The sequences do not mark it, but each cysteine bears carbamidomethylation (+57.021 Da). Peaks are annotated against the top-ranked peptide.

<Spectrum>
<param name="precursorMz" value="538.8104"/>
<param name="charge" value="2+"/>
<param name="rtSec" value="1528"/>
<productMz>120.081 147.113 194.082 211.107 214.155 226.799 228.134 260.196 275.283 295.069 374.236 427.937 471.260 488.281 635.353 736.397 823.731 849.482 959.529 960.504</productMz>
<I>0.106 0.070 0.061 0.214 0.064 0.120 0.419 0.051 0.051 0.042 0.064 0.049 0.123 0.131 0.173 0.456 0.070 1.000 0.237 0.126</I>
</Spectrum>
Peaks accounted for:
120.081	Imm-F
147.113	y1
211.107	b2-NH3
228.134	b2
260.196	y2
374.236	y3
471.260	y4-NH3
488.281	y4
635.353	y5
736.397	y6
849.482	y7
959.529	y8-H2O
960.504	y8-NH3
ID: VQLTFNNLK (0.99)
Modifications: none
Chemical formula: C49H81N13O14
Monoisotopic mass: 1075.6026 Da
Explained intensity: 87%
Bonds covered: 7 of 8
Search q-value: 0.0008
Precursor neutral mass: 1075.606 Da
Residues the ladder does not order: V1-Q2

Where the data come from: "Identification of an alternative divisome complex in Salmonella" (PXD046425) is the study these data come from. The sample was taken from Salmonella enterica subsp. enterica serovar Typhimurium str. SL1344. For digestion, trypsin was used. These spectra were measured on Orbitrap Exploris 240.